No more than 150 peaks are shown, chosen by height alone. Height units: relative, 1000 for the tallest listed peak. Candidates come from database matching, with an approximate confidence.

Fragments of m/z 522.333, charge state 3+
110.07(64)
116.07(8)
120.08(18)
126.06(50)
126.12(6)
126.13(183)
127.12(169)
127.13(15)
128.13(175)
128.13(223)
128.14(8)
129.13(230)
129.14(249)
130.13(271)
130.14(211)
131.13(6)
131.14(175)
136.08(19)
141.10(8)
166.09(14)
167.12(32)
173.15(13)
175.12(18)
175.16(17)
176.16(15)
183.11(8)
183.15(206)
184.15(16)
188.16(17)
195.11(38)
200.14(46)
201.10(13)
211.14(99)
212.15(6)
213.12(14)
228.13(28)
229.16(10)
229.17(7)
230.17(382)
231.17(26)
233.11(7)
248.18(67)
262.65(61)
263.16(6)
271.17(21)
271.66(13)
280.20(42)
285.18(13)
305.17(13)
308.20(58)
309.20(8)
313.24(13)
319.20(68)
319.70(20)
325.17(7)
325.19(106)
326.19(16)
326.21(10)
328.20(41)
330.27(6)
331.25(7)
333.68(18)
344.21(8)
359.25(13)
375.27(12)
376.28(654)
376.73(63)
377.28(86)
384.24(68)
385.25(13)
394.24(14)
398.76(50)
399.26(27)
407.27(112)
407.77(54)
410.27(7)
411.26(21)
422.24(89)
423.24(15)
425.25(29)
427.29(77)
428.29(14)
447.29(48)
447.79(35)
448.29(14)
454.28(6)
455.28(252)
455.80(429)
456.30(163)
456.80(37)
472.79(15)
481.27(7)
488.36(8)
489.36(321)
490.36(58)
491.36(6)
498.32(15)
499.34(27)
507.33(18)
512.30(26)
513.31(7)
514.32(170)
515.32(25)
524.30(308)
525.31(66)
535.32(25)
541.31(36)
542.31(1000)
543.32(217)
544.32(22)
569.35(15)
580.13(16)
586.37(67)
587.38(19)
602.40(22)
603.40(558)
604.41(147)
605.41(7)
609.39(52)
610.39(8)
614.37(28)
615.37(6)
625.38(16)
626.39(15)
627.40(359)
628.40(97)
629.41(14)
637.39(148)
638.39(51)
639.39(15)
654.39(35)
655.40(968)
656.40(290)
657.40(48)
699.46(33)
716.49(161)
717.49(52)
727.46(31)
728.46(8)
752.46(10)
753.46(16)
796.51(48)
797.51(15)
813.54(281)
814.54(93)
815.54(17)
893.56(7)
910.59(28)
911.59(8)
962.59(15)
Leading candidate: (+229.16)-PGASLPPLNLK(+229.16) 99%
Modifications: a TMT 6/10/11-plex tag on the N-terminus and a TMT 6/10/11-plex tag on K11; Calculated monoisotopic mass: 1563.9754 Da; Share of listed intensity explained: 89%; Cleavages seen: 9 of 10; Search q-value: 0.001; Order taken from the database: P1-G2
Peak assignments:
542.31,b4
655.40,b5
376.28,y1
603.40,y3
455.80,y6^2
230.17,whole tag
627.40,a5
489.36,y2
524.30,b4-H2O
656.40,b5 iso1
813.54,y5
130.13,tag reporter
455.28,b3
129.14,tag reporter
129.13,tag reporter
128.13,tag reporter
543.32,b4 iso1
130.14,tag reporter
183.15,internal LP-CO
126.13,tag reporter
128.13,tag reporter
131.14,tag reporter
514.32,a4
127.12,tag reporter
456.30,y6^2 iso1
716.49,y4
637.39,b5-H2O
604.41,y3 iso1
407.27,y5^2
325.19,internal PLN
211.14,internal LP
628.40,a5 iso1
814.54,y5 iso1
422.24,internal PPLN
377.28,y1 iso1
427.29,a3
384.24,b2
586.37,y3-NH3
525.31,b4-H2O iso1
490.36,y2 iso1
308.20,internal LPP
407.77,y5^2 iso1
717.49,y4 iso1
638.39,b5-H2O iso1
398.76,y5-NH3^2
657.40,b5 iso2
447.29,y6-NH3^2
796.51,y5-NH3
200.14,internal LN-CO
195.11,internal PP
456.80,y6^2 iso2
447.79,y6-NH3^2 iso1
699.46,y4-NH3
167.12,internal PP-CO
910.59,y6
228.13,internal LN
399.26,y5-NH3^2 iso1
231.17,whole tag iso1
535.32,internal PPLNL
515.32,a4 iso1
544.32,b4 iso2
587.38,y3-NH3 iso1
815.54,y5 iso2
326.19,internal PLN iso1
184.15,internal LP-CO iso1
797.51,y5-NH3 iso1
423.24,internal PPLN iso1
127.13,tag reporter
639.39,b5-H2O iso2
962.59,b8
448.29,y6-NH3^2 iso2
428.29,a3 iso1
629.41,a5 iso2
385.25,b2 iso1
359.25,y1-NH3
128.14,tag reporter
911.59,y6 iso1
309.20,internal LPP iso1
893.56,y6-NH3
605.41,y3 iso2
126.12,tag reporter
491.36,y2 iso2
212.15,internal LP iso1
131.13,tag reporter

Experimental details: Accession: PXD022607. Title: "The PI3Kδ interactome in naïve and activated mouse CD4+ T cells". The sample is from Mus musculus. Sample conditions: material: CD4+ T cell blasts; extract: streptavidin affinity purification; mixed: p110δ-AviTag vs control pull-down, unstimulated vs TCR-stimulated. The digestion used trypsin. The mass spectrometer used was Q Exactive Plus, with HCD as the fragmentation method.